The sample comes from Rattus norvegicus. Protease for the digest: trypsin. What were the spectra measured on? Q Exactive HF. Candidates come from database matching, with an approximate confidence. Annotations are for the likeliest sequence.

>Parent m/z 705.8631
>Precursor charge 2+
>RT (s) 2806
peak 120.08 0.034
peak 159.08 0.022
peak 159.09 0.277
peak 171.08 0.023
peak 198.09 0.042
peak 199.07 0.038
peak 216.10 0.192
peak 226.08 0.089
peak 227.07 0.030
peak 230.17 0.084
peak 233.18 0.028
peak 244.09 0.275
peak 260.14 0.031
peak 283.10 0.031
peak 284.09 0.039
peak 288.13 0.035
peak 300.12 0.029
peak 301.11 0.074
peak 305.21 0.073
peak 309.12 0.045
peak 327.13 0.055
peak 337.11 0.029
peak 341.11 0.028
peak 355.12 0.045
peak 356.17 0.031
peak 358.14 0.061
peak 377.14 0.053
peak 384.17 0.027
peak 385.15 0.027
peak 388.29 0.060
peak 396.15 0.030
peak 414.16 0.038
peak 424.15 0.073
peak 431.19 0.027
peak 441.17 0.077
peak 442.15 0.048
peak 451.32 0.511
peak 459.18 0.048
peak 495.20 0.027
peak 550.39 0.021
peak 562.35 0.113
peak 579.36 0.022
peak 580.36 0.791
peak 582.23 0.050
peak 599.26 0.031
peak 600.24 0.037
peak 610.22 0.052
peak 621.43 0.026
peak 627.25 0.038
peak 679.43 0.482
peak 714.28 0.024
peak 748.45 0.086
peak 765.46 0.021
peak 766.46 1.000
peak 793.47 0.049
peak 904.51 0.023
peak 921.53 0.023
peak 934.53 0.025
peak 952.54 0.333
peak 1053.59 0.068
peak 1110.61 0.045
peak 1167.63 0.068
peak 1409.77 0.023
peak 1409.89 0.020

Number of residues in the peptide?
Number of residues: 10.

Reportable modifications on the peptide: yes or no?
Yes, specifically a TMTpro tag on K10.

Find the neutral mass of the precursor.
A neutral mass of 1409.712 Da follows from (m/z − 1.00728) × 2.

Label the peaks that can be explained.
451.32 y1 +K(+304.21)
580.36 y2 +E
679.43 y3 +V
766.46 y4 +S
952.54 y5 +W
1053.59 y6 +T
1110.61 y7 +G
1167.63 y8 +G
244.09 b2 +NE
301.11 b3 +G
358.14 b4 +G
459.18 b5 +T
562.35 y2-H2O
748.45 y4-H2O
934.53 y5-H2O
226.08 b2-H2O
227.07 b2-NH3
283.10 b3-H2O
284.09 b3-NH3
341.11 b4-NH3
441.17 b5-H2O
442.15 b5-NH3
627.25 b6-H2O
714.28 b7-H2O
216.10 a2
431.19 a5
159.08 internal GT
260.14 internal TW-CO
288.13 internal TW
159.09 Imm-W
305.21 whole tag

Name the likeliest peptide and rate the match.
NEGGTWSVEK(+304.21)
Conf.: 99%
Next best: none found